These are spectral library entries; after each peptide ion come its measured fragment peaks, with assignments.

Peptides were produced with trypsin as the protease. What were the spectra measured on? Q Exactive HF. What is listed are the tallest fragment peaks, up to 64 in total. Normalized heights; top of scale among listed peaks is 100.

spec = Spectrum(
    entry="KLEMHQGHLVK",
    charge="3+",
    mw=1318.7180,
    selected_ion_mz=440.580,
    MZ=[101.071, 104.053, 110.071, 120.081, 129.102, 130.086, 136.075, 147.113, 167.093, 173.092, 175.119, 184.084, 195.087, 197.164, 210.204, 215.139, 225.159, 243.134, 246.181, 251.149, 269.107, 297.658, 308.171, 323.145, 354.201, 359.262, 398.151, 403.190, 409.735, 417.187, 434.904, 450.211, 458.290, 458.727, 467.238, 472.724, 475.753, 481.235, 485.238, 496.321, 502.267, 515.268, 523.782, 529.263, 530.769, 531.276, 537.775, 539.774, 553.348, 563.250, 573.288, 594.303, 596.318, 639.315, 664.376, 678.374, 681.399, 805.368, 807.379, 818.454, 824.411, 833.363, 946.445, 949.507],
    I=[6, 6, 79, 5, 100, 62, 7, 66, 4, 5, 6, 5, 10, 15, 16, 10, 8, 12, 23, 6, 8, 5, 14, 9, 8, 7, 5, 9, 16, 10, 9, 4, 5, 36, 28, 26, 5, 29, 5, 5, 5, 9, 16, 9, 4, 7, 7, 7, 19, 5, 4, 5, 19, 10, 8, 6, 12, 8, 7, 9, 4, 16, 7, 4],
    ion=["Q immonium", "M immonium", "H immonium", "", "y(1)-H2O+", "y(1)-NH3+", "", "y(1)+", "int. GH-CO", "", "", "", "int. GH", "", "", "int. LE-CO", "b(2)-NH3+", "int. LE", "y(2)+", "int. HL", "int. MH", "", "int. GHL", "int. HQG", "b(3)-NH3+", "y(3)+", "", "", "y(7)++", "", "parent-NH3+++", "", "", "", "", "b(8)-NH3++", "", "b(8)++", "b(4)-NH3+", "y(4)+", "b(4)+", "", "", "b(9)-NH3++", "y(9)-H2O++", "", "b(9)++", "y(9)++", "y(5)+", "", "", "", "y(10)++", "", "y(6)-NH3+", "", "y(6)+", "", "b(7)-NH3+", "y(7)+", "b(7)+", "", "", "y(8)+"]
)
Est. probability: 0.99